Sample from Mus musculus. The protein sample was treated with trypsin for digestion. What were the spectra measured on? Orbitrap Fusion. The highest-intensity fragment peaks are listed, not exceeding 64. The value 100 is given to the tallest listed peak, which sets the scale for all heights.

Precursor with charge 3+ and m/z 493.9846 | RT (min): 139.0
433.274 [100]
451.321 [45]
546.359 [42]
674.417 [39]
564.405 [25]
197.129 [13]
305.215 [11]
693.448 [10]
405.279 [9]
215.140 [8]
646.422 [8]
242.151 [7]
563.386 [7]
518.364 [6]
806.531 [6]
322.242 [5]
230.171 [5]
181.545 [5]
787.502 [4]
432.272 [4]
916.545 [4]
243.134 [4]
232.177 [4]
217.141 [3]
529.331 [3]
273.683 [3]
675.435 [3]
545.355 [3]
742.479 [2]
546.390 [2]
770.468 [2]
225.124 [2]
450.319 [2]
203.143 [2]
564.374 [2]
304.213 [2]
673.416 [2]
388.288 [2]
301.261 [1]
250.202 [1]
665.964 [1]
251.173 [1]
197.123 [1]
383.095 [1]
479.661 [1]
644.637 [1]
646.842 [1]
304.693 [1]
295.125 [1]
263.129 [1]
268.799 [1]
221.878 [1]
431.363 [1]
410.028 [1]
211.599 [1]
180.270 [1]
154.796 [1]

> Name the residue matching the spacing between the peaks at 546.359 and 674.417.
A difference of 128.058 is observed; it matches glutamine (Q), residue mass 128.059.

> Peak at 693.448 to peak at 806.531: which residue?
The step is 113.083; leucine or isoleucine (L/I) has residue mass 113.084 and matches it.

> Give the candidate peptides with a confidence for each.
(tmtpro)-QLQLELK(tmtpro), probability 0.99

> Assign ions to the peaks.
internal LE-CO (215.140), internal LE-H2O (225.124), internal LQ (242.151), internal LE (243.134), cleaved tag (305.215), a1 (405.279), b1 (433.274), y1 (451.321), a2 (518.364), b2-NH3 (529.331), b2 (546.359), y2 (564.405), a3 (646.422), b3 (674.417), y3-H2O (675.435), y3 (693.448), b4-NH3 (770.468), b4 (787.502), y4 (806.531), b5 (916.545)